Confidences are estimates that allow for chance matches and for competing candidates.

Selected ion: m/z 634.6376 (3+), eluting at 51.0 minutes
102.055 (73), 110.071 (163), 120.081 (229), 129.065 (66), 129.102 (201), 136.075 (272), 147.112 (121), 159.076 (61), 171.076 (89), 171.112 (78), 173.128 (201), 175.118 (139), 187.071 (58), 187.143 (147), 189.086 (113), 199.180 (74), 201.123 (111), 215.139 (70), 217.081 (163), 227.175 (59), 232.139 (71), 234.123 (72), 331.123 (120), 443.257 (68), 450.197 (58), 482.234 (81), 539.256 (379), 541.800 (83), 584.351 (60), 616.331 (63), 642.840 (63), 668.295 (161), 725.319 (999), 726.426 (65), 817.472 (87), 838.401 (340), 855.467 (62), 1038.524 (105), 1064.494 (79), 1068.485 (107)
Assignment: TDNFGSK(gg)SLIGEGSYGR
Probability: 99%
Other candidates: none close
Chemical formula: C80H124N24O30 | Calculated mass: 1900.8915 Da | Mass error: -0.3 ppm | Matched intensity: 72% | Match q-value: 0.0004
Peak labels: 102.06 is E immonium | 120.08 is F immonium | 136.08 is Y immonium | 159.08 is internal-GE-CO | 171.11 is internal-IG | 173.13 is internal-SL-CO | 175.12 is y1 | 187.07 is internal-GE | 189.09 is a2 | 199.18 is internal-LI-CO | 201.12 is internal-SL | 217.08 is b2 | 227.18 is internal-LI | 232.14 is y2 | 331.12 is b3 | 443.26 is internal-K(gg)SL | 482.23 is y4 | 539.26 is y5 | 668.30 is y6 | 725.32 is y7 | 838.40 is y8 | 1038.52 is y10 | 1064.49 is b9

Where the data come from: Sampled organism(s): Arabidopsis thaliana. The sample: material: seedling; treatment: dexamethasone (DEX); dose: 10 uM; time: 6 h; medium: Murashige and Skoog medium; extract: ubiquitin remnant (K-ε-GG) peptide immunoprecipitation. Digestion: trypsin. Spectra were acquired by HCD fragmentation; the instrument was Q Exactive Plus.